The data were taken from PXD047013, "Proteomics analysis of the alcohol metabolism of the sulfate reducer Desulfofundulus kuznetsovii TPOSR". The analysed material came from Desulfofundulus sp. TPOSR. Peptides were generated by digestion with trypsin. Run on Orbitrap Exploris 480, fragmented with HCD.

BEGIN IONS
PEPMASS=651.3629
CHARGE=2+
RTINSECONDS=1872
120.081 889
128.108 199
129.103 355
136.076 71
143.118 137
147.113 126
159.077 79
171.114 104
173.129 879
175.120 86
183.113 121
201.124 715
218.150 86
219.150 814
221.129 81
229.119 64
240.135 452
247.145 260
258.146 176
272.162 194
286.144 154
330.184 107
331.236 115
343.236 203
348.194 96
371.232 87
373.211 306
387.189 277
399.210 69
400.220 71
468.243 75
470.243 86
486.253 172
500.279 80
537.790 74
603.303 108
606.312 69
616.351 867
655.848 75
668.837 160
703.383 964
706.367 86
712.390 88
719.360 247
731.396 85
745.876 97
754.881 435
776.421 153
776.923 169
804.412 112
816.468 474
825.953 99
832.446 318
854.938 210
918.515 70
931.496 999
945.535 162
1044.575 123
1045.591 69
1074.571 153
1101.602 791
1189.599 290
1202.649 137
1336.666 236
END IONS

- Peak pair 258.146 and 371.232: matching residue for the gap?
  Taking the difference yields 113.086, in agreement with leucine or isoleucine (L/I), residue mass 113.084.

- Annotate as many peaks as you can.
  147.113 is y1, 218.150 is y2, 331.236 is y3, 616.351 is y6, 703.383 is y7, 816.468 is y8, 931.496 is y9, 1044.575 is y10, 1101.602 is y11, 1202.649 is y12, 201.124 is b2, 258.146 is b3, 371.232 is b4, 486.253 is b5, 129.103 is y1-H2O, 400.220 is y8-NH3++, 183.113 is b2-H2O, 240.135 is b3-H2O, 468.243 is b5-H2O, 173.129 is a2, 343.236 is a4, 143.118 is internal GL-CO, 159.077 is internal TG, 171.114 is internal GL, 229.119 is internal LD, 272.162 is internal TGL, 387.189 is internal TGLD, 399.210 is internal PGML, 470.243 is internal PGMLA

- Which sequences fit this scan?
  VTGLDISPGMLAK
Confidence in the match: 0.99

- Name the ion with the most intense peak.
  m/z 931.496: y9, the last 9 residues (DISPGMLAK), charge 1+.

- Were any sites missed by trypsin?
  There are none.

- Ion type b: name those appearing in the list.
  b2, b3, b4 and b5.